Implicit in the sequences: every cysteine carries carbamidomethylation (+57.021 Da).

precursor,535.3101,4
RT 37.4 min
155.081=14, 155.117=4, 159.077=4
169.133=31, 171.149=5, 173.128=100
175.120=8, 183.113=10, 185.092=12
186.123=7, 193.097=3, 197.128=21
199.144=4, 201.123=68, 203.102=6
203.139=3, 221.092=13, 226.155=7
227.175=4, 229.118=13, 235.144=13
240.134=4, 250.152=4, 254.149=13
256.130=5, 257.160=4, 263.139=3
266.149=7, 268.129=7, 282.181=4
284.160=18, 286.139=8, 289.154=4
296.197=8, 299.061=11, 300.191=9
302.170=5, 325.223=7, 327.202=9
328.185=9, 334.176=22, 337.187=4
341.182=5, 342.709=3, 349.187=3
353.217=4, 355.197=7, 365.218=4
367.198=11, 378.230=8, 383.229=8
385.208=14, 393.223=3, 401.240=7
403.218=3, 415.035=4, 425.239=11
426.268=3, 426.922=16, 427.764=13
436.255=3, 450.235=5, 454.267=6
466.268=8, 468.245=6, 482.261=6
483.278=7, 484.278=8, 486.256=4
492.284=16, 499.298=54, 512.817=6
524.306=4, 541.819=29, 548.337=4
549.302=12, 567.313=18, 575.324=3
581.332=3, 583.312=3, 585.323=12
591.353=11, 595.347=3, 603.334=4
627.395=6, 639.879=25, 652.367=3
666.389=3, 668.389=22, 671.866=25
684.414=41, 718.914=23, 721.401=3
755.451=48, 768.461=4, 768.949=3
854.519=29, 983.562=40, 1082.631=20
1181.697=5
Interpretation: TVVTTTVTGPVVEVAGKPQVR
Match confidence: confident
Modifications: none
Molecular formula: C94H164N26O30
Precursor error: +0.3 ppm
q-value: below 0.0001
From protein: Cell division protein DipM (dipM, A0A0H3C9Q9)
Protein positions: 103-123
Measured neutral mass: 2137.211 Da
Residues whose order the peaks leave open: T1-V2, P18-V20
Assigned peaks:
155.08	int(GP)
159.08	int(TG)
169.13	int(PV-CO)
171.15	int(VV-CO)
173.13	a2
175.12	y1
183.11	b2-H2O
185.09	int(TT-H2O)
186.12	int(GK)
197.13	int(PV)
199.14	int(VV)
201.12	b2
203.10	int(TT)
226.16	int(KP)
229.12	int(VE)
250.15	y4++
254.15	int(GPV)
256.13	int(TGP)
257.16	y2-NH3
282.18	b3-H2O
284.16	int(VTT-H2O)
296.20	int(PVV)
300.19	b3
302.17	int(VTT)
328.19	int(VVE)
342.71	y6++
353.22	int(GPVV)
355.20	int(VTGP)
378.23	y7++
383.23	b4-H2O
401.24	b4
403.22	int(VTTT)
425.24	int(PVVE)
426.92	y12+++
427.76	y8++
483.28	y9-H2O++
484.28	b5-H2O
492.28	y9++
499.30	y4
524.31	int(PVVEV)
541.82	y10++
585.32	b6-H2O
591.35	y11++
595.35	int(PVVEVA)
603.33	b6
627.40	y5
639.88	y12++
668.39	y13++
684.41	y6
718.91	y14++
755.45	y7
854.52	y8
983.56	y9
1082.63	y10
1181.70	y11

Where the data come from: The sample originates from Caulobacter vibrioides. Sample conditions: strain: NA1000 derivative; material: cells; extract: anti-FLAG co-immunoprecipitation after formaldehyde crosslinking. Digested with trypsin. Spectra from Q Exactive Plus, fragmentation method HCD.